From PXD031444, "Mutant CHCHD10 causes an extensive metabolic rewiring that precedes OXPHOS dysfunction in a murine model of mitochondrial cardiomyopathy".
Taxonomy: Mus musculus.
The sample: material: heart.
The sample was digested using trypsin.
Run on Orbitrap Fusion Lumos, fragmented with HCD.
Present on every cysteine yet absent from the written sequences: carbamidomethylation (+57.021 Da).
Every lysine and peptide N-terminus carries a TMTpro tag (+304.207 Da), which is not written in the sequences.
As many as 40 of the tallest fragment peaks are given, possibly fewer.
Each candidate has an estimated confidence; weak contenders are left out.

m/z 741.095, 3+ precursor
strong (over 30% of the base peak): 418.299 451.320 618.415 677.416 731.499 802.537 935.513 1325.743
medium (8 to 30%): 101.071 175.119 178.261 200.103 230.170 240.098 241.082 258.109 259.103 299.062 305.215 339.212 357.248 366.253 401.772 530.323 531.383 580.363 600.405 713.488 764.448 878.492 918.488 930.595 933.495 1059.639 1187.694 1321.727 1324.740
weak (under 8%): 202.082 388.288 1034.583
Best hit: ILSLAQEQVGNSPEK (99%)
Chemical formula: C85[13C]14H167N21[15N]4O31
Calculated mass: 2220.2611 Da
Matched intensity: 76%
Bonds covered: 14 of 14
Neutral mass: 2220.263 Da
Peak labels: 101.07: imm Q | 200.10: int(AQ) | 202.08: int(NS) | 240.10: int(QE-H2O) | 258.11: int(QE) | 259.10: int(GNS) | 305.22: whole tag | 339.21: y3^2+ | 418.30: b1 | 451.32: y1 | 531.38: b2 | 580.36: y2 | 600.41: b3-H2O | 618.42: b3 | 677.42: y3 | 713.49: b4-H2O | 731.50: b4 | 764.45: y4 | 802.54: b5 | 878.49: y5 | 918.49: y6-NH3 | 930.60: b6 | 935.51: y6 | 1034.58: y7 | 1059.64: b7 | 1187.69: b8